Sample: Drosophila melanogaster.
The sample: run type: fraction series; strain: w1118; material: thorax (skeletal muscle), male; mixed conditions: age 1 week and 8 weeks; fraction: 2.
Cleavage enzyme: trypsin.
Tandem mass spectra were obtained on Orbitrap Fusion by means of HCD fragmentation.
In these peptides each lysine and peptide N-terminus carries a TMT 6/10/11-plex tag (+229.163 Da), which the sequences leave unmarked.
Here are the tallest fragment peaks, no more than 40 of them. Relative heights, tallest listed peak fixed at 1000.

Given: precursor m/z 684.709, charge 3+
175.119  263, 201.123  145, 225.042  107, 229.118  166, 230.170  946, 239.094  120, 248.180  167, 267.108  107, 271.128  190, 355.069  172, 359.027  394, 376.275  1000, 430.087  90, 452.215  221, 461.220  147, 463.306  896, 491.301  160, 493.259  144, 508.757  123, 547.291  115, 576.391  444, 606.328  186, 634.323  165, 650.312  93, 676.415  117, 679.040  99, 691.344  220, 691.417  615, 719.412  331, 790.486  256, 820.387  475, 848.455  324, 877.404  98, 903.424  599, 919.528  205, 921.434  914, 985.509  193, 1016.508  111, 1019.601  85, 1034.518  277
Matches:
1. ETSSGETIVEVDLSK, 0.99
Matched intensity: 67%; Bonds covered: 12 of 14; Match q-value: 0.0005; Measured neutral mass: 2051.105 Da; Stretches of unproven order: E1-S3
Fragment ions:
m/z 376.275: y1
m/z 230.170: whole tag
m/z 921.434: b7
m/z 463.306: y2
m/z 691.417: y4
m/z 903.424: b7-H2O
m/z 820.387: b6
m/z 576.391: y3
m/z 1034.518: b8
m/z 790.486: y5
m/z 691.344: b5
m/z 919.528: y6
m/z 606.328: a4
m/z 229.118: internal-VE
m/z 634.323: b4
m/z 201.123: internal-LS
m/z 547.291: b3
m/z 1016.508: b8-H2O